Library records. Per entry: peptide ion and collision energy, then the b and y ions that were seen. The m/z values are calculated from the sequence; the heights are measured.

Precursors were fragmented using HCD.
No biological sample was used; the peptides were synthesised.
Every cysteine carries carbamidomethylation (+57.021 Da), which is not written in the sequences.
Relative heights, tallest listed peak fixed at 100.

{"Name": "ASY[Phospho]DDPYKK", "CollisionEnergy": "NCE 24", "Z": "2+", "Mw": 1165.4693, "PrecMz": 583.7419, "peakList": [[147.11, 24, "y1"], [159.08, 13, "b2"], [275.21, 12, "y2"], [402.11, 10, "b3"], [438.27, 3, "y3"], [504.71, 42, "y7++"], [517.13, 21, "b4"], [535.32, 100, "y4"], [548.22, 91, "y8++"], [632.16, 81, "b5"], [650.35, 18, "y5"], [729.21, 2, "b6"], [765.38, 17, "y6"], [892.28, 15, "b7"], [1008.41, 24, "y7"], [1020.37, 11, "b8"], [1095.44, 6, "y8"]]}

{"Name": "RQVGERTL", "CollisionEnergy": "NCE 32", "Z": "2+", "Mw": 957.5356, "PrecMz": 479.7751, "peakList": [[132.10, 26, "y1"], [233.15, 30, "y2"], [285.17, 17, "b2"], [363.70, 100, "b6++"], [384.24, 26, "b3"], [389.25, 22, "y3"], [414.23, 74, "b7++"], [441.26, 17, "b4"], [570.30, 61, "b5"], [575.31, 22, "y5"], [674.38, 48, "y6"], [802.44, 70, "y7"]]}

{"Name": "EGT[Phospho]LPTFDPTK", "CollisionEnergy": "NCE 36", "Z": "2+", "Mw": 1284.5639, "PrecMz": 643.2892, "peakList": [[147.11, 20, "y1"], [187.07, 4, "b2"], [248.16, 10, "y2"], [345.21, 71, "y3"], [368.09, 12, "b3"], [403.21, 15, "y7++"], [460.24, 12, "y4"], [607.31, 10, "y5"], [708.36, 16, "y6"], [805.41, 100, "y7"], [918.49, 4, "y8"], [1099.51, 10, "y9"]]}

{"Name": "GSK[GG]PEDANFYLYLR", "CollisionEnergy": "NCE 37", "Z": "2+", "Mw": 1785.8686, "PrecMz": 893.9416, "peakList": [[175.12, 11, "y1"], [288.20, 5, "y2"], [387.20, 18, "b3"], [451.27, 6, "y3"], [564.35, 8, "y4"], [700.85, 2, "y11++"], [727.41, 9, "y5"], [821.91, 1, "y12++"], [874.48, 7, "y6"], [988.53, 10, "y7"], [1059.56, 32, "y8"], [1174.59, 18, "y9"], [1303.63, 11, "y10"], [1400.68, 100, "y11"]]}

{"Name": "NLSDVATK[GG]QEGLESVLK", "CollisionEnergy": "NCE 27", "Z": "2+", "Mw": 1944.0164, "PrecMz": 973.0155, "peakList": [[147.11, 11, "y1"], [228.13, 50, "b2"], [260.20, 33, "y2"], [315.17, 12, "b3"], [359.27, 13, "y3"], [430.19, 47, "b4"], [446.30, 27, "y4"], [529.26, 17, "b5"], [575.34, 13, "y5"], [600.30, 26, "b6"], [673.37, 20, "y11++"], [708.89, 18, "y12++"], [745.45, 39, "y7"], [758.42, 18, "y13++"], [815.94, 16, "y14++"], [843.42, 11, "b15++"], [859.45, 73, "y15++"], [874.49, 38, "y8"], [915.99, 63, "y16++"], [943.48, 22, "b8"], [1002.55, 52, "y9"], [1200.59, 14, "b10"], [1244.68, 51, "y10"], [1345.73, 86, "y11"], [1416.77, 100, "y12"], [1499.73, 13, "b13"], [1515.84, 15, "y13"]]}

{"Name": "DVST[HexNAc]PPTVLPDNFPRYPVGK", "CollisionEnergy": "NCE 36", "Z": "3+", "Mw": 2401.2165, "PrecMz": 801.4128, "peakList": [[147.11, 2, "y1"], [204.13, 9, "y2"], [215.10, 32, "b2"], [302.13, 7, "b3"], [400.26, 5, "y4"], [539.30, 5, "y9++"], [563.32, 1, "y5"], [645.34, 20, "y11++"], [701.88, 8, "y12++"], [751.41, 4, "y13++"], [801.94, 5, "y14++"], [816.47, 18, "y7"], [850.46, 14, "y15++"], [898.99, 100, "y16++"], [963.54, 5, "y8"], [1077.58, 26, "y9"], [1192.61, 4, "y10"], [1289.66, 76, "y11"], [1402.75, 20, "y12"], [1501.82, 4, "y13"], [1602.86, 5, "y14"], [1699.92, 6, "y15"], [1796.97, 6, "y16"]]}

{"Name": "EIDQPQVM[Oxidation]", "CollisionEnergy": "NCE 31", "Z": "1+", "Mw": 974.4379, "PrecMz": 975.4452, "peakList": [[166.05, 5, "y1"], [243.13, 3, "b2"], [265.12, 27, "y2"], [358.16, 3, "b3"], [393.18, 4, "y3"], [486.22, 6, "b4"], [490.23, 100, "y4"], [583.27, 3, "b5"], [618.29, 3, "y5"], [711.33, 4, "b6"], [810.40, 3, "b7"]]}

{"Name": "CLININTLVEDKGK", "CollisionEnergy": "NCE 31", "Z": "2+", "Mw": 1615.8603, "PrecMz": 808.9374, "peakList": [[147.11, 5, "y1"], [204.13, 11, "y2"], [274.12, 100, "b2"], [332.23, 16, "y3"], [387.21, 33, "b3"], [447.26, 13, "y4"], [501.25, 23, "b4"], [576.30, 23, "y5"], [614.33, 9, "b5"], [615.84, 3, "y11++"], [672.38, 8, "y12++"], [675.37, 18, "y6"], [728.38, 2, "b6"], [728.92, 2, "y13++"], [788.45, 10, "y7"], [829.42, 3, "b7"], [889.50, 14, "y8"], [1003.54, 48, "y9"], [1116.63, 18, "y10"], [1230.67, 44, "y11"], [1343.75, 26, "y12"]]}

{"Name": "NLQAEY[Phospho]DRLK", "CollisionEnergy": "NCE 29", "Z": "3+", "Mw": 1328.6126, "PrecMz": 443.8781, "peakList": [[147.11, 23, "y1"], [208.65, 4, "y3++"], [228.13, 23, "b2"], [260.20, 9, "y2"], [356.19, 8, "b3"], [387.68, 22, "y5++"], [452.20, 24, "y6++"], [487.72, 100, "y7++"], [531.32, 17, "y4"], [551.75, 13, "y8++"], [608.29, 9, "y9++"], [774.35, 39, "y5"], [903.40, 32, "y6"], [974.43, 26, "y7"]]}

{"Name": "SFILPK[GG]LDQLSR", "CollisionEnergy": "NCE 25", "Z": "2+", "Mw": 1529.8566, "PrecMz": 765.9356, "peakList": [[175.12, 2, "y1"], [235.11, 19, "b2"], [262.15, 2, "y2"], [348.19, 60, "b3"], [375.24, 2, "y3"], [461.28, 15, "b4"], [503.29, 3, "y4"], [535.80, 98, "y8++"], [592.34, 55, "y9++"], [618.32, 6, "y5"], [648.89, 9, "y10++"], [731.40, 5, "y6"], [800.47, 1, "b6"], [913.55, 1, "b7"], [973.54, 4, "y7"], [1028.58, 1, "b8"], [1070.60, 100, "y8"], [1183.68, 19, "y9"], [1296.76, 2, "y10"]]}

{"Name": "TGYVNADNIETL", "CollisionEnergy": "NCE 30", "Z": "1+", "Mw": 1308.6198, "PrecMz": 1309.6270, "peakList": [[132.10, 3, "y1"], [322.14, 100, "b3"], [362.19, 4, "y3"], [421.21, 28, "b4"], [535.25, 22, "b5"], [606.29, 54, "b6"], [721.32, 44, "b7"], [835.36, 41, "b8"], [889.43, 5, "y8"], [948.44, 62, "b9"], [1077.48, 10, "b10"]]}